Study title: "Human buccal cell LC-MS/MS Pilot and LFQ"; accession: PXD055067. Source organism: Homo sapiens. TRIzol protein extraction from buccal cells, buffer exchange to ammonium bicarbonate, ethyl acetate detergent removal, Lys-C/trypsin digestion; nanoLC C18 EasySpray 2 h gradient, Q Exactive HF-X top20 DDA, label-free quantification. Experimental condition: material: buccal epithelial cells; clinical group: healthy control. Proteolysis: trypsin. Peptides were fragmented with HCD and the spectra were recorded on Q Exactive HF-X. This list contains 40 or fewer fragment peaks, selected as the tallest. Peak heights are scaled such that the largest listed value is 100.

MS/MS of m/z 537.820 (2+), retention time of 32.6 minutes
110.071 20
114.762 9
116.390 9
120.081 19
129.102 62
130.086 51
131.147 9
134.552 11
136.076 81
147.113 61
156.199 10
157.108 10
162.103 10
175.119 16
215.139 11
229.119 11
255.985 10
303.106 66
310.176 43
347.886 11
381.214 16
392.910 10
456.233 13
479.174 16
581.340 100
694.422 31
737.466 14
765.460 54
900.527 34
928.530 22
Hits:
* RLPVDIAYK	almost certain, 99%
Modified residues: none
Elemental formula: C50H83N13O13
Explained intensity: 69%
Bonds covered: 4 of 8
Species: Homo sapiens
Order taken from the database: R1-D5
Assignments:
110.071 20 n/a
114.762 9 n/a
116.390 9 n/a
120.081 19 n/a
129.102 62 y1-18
130.086 51 y1-17
131.147 9 n/a
134.552 11 n/a
136.076 81 Imm-Y
147.113 61 y1
156.199 10 n/a
157.108 10 n/a
162.103 10 n/a
175.119 16 n/a
215.139 11 n/a
229.119 11 int(DI)
255.985 10 n/a
303.106 66 n/a
310.176 43 y2
347.886 11 n/a
381.214 16 y3
392.910 10 n/a
456.233 13 n/a
479.174 16 n/a
581.340 100 b5
694.422 31 b6
737.466 14 a7
765.460 54 b7
900.527 34 y8-18
928.530 22 b8